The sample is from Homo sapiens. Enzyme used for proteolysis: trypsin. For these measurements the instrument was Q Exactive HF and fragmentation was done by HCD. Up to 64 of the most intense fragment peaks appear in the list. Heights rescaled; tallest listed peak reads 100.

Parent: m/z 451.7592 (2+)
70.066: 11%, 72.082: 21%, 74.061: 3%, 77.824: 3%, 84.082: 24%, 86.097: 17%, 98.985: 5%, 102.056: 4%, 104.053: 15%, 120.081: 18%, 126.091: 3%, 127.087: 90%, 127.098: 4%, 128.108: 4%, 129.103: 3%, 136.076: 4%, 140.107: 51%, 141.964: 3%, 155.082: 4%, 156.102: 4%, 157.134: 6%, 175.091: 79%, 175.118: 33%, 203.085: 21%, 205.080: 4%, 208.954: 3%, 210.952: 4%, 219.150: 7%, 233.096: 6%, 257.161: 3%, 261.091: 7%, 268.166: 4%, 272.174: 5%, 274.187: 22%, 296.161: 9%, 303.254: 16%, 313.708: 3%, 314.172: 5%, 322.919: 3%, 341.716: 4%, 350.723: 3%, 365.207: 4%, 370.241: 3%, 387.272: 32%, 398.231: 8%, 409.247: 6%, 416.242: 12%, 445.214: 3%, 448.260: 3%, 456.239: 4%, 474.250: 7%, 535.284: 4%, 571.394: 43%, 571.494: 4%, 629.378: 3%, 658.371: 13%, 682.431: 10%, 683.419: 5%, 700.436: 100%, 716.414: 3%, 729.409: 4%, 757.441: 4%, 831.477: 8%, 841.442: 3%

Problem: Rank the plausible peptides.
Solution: {"AMEK(prop)LVR": "90%"}

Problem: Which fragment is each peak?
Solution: {"y(1)+": 175.12, "y(2)+": 274.19, "y(3)+": 387.27, "y(4)+": 571.39, "y(5)+": 700.44, "y(5)++": 350.72, "y(6)+": 831.48, "y(6)++": 416.24, "b(2)+": 203.09, "y(2)-NH3+": 257.16, "y(3)-NH3+": 370.24, "y(5)-H2O+": 682.43, "y(5)-H2O++": 341.72, "a(2)+": 175.09, "internal ME-CO": 233.10, "internal ME": 261.09, "internal EK(prop)-H2O": 296.16, "internal EK(prop)": 314.17, "internal MEK(prop)": 445.21, "imm V": 72.08, "imm L/I": 86.10, "imm E": 102.06, "imm M": 104.05}